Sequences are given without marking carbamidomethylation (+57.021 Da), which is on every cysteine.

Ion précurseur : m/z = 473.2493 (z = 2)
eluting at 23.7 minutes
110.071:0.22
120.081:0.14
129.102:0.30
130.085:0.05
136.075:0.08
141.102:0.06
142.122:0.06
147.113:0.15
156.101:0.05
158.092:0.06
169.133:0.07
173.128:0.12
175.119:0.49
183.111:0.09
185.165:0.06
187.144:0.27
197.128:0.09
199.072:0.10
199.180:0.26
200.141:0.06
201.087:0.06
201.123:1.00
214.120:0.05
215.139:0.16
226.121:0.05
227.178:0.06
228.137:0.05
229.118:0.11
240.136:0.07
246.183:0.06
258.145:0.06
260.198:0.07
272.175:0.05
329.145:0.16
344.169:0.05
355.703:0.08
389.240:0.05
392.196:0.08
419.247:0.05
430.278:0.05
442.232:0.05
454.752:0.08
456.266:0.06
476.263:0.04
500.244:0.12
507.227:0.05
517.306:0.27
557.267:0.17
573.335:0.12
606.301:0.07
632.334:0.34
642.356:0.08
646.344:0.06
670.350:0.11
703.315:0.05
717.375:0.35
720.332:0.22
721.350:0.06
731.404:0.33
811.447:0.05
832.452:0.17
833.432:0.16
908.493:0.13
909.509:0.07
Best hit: DIAEQLEK (99%)
Modifications: none | Monoisotopic mass: 944.4815 Da | Protein's organism: Bos taurus | Order not fixed by the main ion series: D1-I2
Peak assignments: y(1)-H2O at 129.102, y(1)-NH3 at 130.085, y(1) at 147.113, a(2) at 201.123, b(2) at 229.118, y(2)-H2O at 258.145, internal-AEQ at 329.145, y(3) at 389.240, internal-IAEQ at 442.232, y(4) at 517.306, b(5) at 557.267, y(5) at 646.344, b(6) at 670.350, y(6) at 717.375

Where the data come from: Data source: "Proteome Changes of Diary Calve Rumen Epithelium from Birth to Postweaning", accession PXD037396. Derived from Bos taurus. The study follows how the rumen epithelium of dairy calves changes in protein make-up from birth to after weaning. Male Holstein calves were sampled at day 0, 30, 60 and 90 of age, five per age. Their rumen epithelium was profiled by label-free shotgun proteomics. Sample details: strain: Holstein; material: rumen epithelium. Proteins were digested with trypsin. These are HCD spectra acquired on Q Exactive HF.